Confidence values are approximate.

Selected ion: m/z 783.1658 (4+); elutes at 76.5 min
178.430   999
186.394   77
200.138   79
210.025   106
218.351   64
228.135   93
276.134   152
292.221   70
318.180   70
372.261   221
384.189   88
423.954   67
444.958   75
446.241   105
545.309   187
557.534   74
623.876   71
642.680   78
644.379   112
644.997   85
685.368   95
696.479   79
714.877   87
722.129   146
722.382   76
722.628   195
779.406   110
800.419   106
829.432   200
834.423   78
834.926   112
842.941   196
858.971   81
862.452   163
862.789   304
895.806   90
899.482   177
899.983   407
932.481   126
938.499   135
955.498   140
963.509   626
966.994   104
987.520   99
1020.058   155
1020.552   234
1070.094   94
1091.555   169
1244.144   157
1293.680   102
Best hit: GLFQVVSGGM(ox)VLQLQQGDQVWVEKDPKK (confidence 90%)
Calculated monoisotopic mass: 3128.6329 Da; Precursor mass error: +0.4 ppm; Matched intensity: 44%; Cleavages seen: 11 of 27; Source protein: Complement C1q subcomponent subunit A (C1QA, P02745); Location: 196-223; Observed mass: 3128.634 Da; Residues the ladder does not order: G1-F3, G8-V11, G17-D25, P26-K28
Fragment annotation: 372.261: y3; 714.877: y12(2+); 842.941: y14(2+); 899.482: y15(2+); 963.509: y16(2+); 642.680: y16(3+); 1020.058: y17(2+); 800.419: y21(3+); 829.432: y22(3+); 862.452: y23(3+); 318.180: b3; 446.241: b4; 545.309: b5; 644.379: b6; 1091.555: b11; 834.423: y14-NH3(2+); 834.926: y14-NH3(2+) 13C; 862.789: y23(3+) 13C; 1020.552: y17(2+) 13C

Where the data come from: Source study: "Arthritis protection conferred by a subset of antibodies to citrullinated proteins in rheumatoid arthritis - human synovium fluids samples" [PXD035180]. The sample originates from Homo sapiens. Protease: trypsin. Spectra were recorded on Orbitrap Fusion Lumos using HCD fragmentation.